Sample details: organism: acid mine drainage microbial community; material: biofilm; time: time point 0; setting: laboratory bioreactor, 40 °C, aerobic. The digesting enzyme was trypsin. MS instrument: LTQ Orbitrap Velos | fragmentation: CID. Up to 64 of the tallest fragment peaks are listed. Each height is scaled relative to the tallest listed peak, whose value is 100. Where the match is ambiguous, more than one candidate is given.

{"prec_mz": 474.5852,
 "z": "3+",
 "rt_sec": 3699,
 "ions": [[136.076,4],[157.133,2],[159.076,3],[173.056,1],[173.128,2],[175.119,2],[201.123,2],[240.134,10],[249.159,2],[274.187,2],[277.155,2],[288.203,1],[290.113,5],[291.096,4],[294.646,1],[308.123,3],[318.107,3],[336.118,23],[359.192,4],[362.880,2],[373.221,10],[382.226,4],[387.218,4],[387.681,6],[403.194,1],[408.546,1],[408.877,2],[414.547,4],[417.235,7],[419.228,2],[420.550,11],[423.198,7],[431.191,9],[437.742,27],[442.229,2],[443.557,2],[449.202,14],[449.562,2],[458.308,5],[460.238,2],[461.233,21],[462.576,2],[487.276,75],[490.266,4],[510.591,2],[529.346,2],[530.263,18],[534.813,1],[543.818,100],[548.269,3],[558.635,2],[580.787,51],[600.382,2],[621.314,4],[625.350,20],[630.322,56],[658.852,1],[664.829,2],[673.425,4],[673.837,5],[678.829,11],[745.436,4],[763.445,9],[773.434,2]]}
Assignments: 773.434 is y6+ | 387.218 is y6++ | 437.742 is y7++ | 487.276 is y8++ | 543.818 is y9++ | 362.880 is y9+++ | 625.350 is y10++ | 417.235 is y10+++ | 173.056 is b2+ | 336.118 is b3+ | 449.202 is b4+ | 548.269 is b5+ | 534.813 is y9-H2O++ | 318.107 is b3-H2O+ | 431.191 is b4-H2O+ | 530.263 is b5-H2O+ | 308.123 is a3+ | 173.128 is VT-CO internal | 201.123 is VT internal | 249.159 is YI-CO internal | 277.155 is YI internal | 136.076 is Y immonium
Putative peptide: DGYIVTNYHVIK - probable
PTMs: none; Calculated monoisotopic mass: 1420.7351 Da; Matched intensity: 54%; Bond coverage: 5 of 11; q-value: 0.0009; Precursor neutral mass: 1420.734 Da; Order taken from the database: D1-G2, N7-K12